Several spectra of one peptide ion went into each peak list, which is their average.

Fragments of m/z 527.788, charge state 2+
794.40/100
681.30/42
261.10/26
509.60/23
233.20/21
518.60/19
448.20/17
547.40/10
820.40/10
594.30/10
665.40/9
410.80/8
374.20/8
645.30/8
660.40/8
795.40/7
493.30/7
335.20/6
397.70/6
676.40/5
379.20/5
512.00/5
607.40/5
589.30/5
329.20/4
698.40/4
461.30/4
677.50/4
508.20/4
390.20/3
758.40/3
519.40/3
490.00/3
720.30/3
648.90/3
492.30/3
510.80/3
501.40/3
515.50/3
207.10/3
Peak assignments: 379.20 y3, 493.30 y4, 594.30 y5, 681.30 y6, 794.40 y7, 397.70 y7++, 261.10 b2, 374.20 b3, 461.30 b4, 676.40 b6, 233.20 a2, 518.60 p-H2O++
Likeliest peptide: FIISTNFGR
Assignment confidence: confident, 99%
Monoisotopic mass: 1053.5607 Da
Bond coverage: 5 of 8

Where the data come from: Organism(s): Schizosaccharomyces pombe. Frag. method: CID. The fragment scans are low resolution (about ±0.5 m/z).